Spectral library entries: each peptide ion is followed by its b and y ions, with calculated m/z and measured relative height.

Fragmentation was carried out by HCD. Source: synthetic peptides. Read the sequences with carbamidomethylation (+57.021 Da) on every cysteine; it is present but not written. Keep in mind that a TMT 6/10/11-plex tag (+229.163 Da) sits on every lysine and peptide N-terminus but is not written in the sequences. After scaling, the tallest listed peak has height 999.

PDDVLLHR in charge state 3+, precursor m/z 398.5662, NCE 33
156.593 60 y2^2+
175.119 290 y1
213.135 60 y3^2+
269.677 50 y4^2+
312.178 320 y2
425.262 589 y3
442.250 170 b2
538.346 300 y4
557.277 999 b3
637.414 10 y5
656.345 270 b4
769.429 60 b5

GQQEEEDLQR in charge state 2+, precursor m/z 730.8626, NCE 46
175.119 999 y1
287.192 350 b1
303.178 160 y2
415.250 450 b2
416.262 919 y3
531.289 170 y4
543.309 370 b3
660.331 100 y5
672.351 350 b4
789.374 80 y6
801.394 240 b5
918.416 30 y7
930.437 110 b6
1045.464 340 b7
1046.475 220 y8
1174.533 20 y9

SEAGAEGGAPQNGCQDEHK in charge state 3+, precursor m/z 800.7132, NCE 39
257.171 140 y2^2+
317.202 60 b1
321.692 40 y3^2+
376.276 490 y1
379.206 30 y4^2+
446.245 220 b2
513.335 450 y2
517.282 170 b3
523.250 60 y6^2+
551.761 120 y7^2+
574.303 270 b4
608.783 100 y8^2+
642.377 260 y3
645.341 380 b5
672.812 20 y9^2+
721.338 340 y10^2+
757.404 240 y4
774.383 310 b6
831.405 210 b7
885.463 120 y5
888.426 929 b8
959.463 999 b9
1045.493 90 y6
1102.515 170 y7
1216.558 140 y8
1355.639 50 b13
1441.669 70 y10

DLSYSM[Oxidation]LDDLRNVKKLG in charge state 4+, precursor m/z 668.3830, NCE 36
345.197 100 b1
452.323 20 y4^2+
458.281 50 b2
462.650 999 y8^3+
500.992 240 y9^3+
501.857 30 y5^2+
539.335 20 y10^3+
545.313 100 b3
546.381 10 y3
558.879 60 y6^2+
577.029 20 y11^3+
693.471 60 y8^2+
708.377 60 b4
750.985 30 y9^2+
776.112 20 y16^3+
795.409 40 b5
808.498 30 y10^2+
828.136 10 b15^3+
865.040 30 y11^2+
938.558 10 y12^2+
1285.582 40 b9

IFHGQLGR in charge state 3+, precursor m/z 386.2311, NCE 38
175.119 280 y1
232.140 123 y2
314.194 140 b3^2+
334.185 70 y6^2+
342.705 53 b4^2+
343.254 999 b1
345.224 210 y3
406.734 35 b5^2+
473.283 88 y4
490.323 736 b2
530.305 561 y5
667.363 35 y6
684.403 18 b4

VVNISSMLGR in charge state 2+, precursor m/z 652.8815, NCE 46
175.119 879 y1
232.140 180 y2
329.239 849 b1
345.224 100 y3
382.210 30 y7^2+
428.307 440 b2
476.265 70 y4
542.350 999 b3
563.297 120 y5
650.329 150 y6
655.434 250 b4
742.466 230 b5
763.413 90 y7
829.498 220 b6
877.456 130 y8
960.539 40 b7
976.524 170 y9

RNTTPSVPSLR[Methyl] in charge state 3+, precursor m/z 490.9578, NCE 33
189.135 460 y1
193.639 30 b1^2+
243.655 160 y4^2+
250.661 100 b2^2+
301.185 60 b3^2+
302.219 50 y2
351.708 160 b4^2+
385.232 120 y7^2+
389.251 60 y3
443.751 390 b6^2+
486.303 999 y4
493.285 320 b7^2+
541.811 50 b8^2+
585.327 250 b9^2+
641.869 90 b10^2+
672.404 140 y6
769.457 290 y7
870.504 60 y8
886.494 40 b6
985.563 40 b7